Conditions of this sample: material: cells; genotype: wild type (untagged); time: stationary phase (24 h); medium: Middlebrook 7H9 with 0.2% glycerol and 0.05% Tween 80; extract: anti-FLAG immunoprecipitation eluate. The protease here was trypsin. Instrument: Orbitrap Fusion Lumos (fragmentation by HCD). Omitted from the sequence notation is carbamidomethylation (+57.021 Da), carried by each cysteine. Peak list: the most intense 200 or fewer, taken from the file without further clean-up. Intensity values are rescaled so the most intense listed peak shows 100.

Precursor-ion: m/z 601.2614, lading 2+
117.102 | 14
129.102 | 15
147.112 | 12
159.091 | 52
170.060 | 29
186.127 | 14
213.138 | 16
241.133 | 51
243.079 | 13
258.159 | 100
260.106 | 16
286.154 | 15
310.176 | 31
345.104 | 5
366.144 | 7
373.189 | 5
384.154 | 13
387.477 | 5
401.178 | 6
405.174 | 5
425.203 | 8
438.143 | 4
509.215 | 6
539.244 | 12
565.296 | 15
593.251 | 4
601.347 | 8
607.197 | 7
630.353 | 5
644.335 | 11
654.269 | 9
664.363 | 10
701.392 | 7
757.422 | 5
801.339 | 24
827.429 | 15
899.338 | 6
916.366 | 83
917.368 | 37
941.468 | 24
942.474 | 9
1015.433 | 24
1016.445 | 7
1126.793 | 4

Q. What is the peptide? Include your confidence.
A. WVDFDNDYK
Reliability: firm, 99%
Next best: none

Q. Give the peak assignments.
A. 147.112 -> y1 | 310.176 -> y2 | 425.203 -> y3 | 539.244 -> y4 | 654.269 -> y5 | 801.339 -> y6 | 916.366 -> y7 | 1015.433 -> y8 | 286.154 -> b2 | 401.178 -> b3 | 129.102 -> y1-H2O | 899.338 -> y7-NH3 | 258.159 -> a2 | 373.189 -> a3 | 345.104 -> internal-DND | 159.091 -> Imm-W | 917.368 -> y7 M+1

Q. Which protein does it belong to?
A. Isoleucine--tRNA ligase (ileS, A0QX46), residues 142 to 150.

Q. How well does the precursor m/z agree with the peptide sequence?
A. Calculation gives m/z 601.2617, hence an error of -0.4 ppm.

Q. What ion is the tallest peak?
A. The peak at m/z 258.159 is the ion a2, which here means the first 2 residues (WV), charge 1+, minus CO.